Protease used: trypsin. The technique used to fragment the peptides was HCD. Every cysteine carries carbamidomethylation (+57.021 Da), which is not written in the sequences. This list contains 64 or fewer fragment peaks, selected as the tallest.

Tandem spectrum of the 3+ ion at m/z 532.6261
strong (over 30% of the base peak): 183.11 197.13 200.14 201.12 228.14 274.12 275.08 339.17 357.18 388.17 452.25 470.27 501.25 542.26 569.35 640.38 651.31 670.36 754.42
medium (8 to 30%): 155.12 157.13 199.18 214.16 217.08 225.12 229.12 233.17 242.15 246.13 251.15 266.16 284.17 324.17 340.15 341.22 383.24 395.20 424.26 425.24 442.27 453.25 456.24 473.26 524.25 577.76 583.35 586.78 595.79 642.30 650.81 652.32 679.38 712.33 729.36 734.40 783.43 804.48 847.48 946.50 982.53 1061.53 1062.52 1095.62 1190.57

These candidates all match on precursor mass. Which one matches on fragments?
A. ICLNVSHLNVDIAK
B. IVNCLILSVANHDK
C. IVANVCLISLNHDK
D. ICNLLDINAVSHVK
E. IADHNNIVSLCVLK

D.

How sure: 0.98
Marked peaks: 246.13: a_2; 274.12: b_2; 324.17: int. VSH; 341.22: int. NLL; 383.24: y_3; 388.17: b_3; 395.20: int. AVSH; 452.25: y_4-H2O; 453.25: y_4-NH3; 470.27: y_4; 473.26: a_4; 501.25: b_4; 569.35: y_5; 640.38: y_6; 712.33: b_6-NH3; 729.36: b_6; 754.42: y_7; 982.53: y_9; 1095.62: y_10
Probably mixed in: QIDILNIQEDYIKEEHK/4 at m/z 532.78, with 242.15: b_2; 284.17: y_2; 357.18: b_3; 542.26: y_4; 583.35: b_5; 670.36: y_5; 783.43: y_6; 946.50: y_7; 1061.53: y_8; 1190.57: y_9